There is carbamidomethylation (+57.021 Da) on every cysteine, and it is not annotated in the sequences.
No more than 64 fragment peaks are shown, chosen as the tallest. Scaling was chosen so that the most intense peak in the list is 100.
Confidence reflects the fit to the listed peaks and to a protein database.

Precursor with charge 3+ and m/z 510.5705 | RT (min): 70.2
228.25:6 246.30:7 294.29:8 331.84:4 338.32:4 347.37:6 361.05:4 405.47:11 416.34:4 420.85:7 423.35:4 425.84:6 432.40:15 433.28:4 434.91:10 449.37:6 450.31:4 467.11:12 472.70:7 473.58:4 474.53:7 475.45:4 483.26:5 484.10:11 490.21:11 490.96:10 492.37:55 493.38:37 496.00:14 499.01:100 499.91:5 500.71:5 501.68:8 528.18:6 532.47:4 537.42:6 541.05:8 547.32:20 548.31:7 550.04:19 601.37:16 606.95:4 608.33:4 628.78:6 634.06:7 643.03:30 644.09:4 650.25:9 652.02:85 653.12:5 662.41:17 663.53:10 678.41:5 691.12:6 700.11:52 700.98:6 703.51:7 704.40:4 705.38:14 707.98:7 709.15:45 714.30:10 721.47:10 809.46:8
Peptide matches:
* LNTQEIFDDWAR, carrying a sodium ion in place of a proton (+21.982 Da) at an undetermined site (probable)
Source protein: Cytoplasmic dynein 1 heavy chain 1 (Dync1h1, Q9JHU4)
Location: 691-702
Precursor neutral mass: 1528.690 Da
Marked peaks:
246.30  y2
405.47  y6^2
432.40  y3
433.28  y3 isotope
434.91  b7^2
492.37  b8^2
537.42  y8^2
547.32  y4
548.31  y4 isotope
550.04  b9^2
601.37  y9^2
608.33  b5
643.03  b10^2
652.02  y10^2
662.41  y5
700.11  y11-H2O^2
709.15  y11^2
721.47  b6
809.46  y6

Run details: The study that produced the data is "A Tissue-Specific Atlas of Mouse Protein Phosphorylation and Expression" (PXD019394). Taxon: Mus musculus. Proteins were subjected to digestion with trypsin. Instrument: LTQ Orbitrap, CID. Fragment m/z values are accurate only to about 0.5.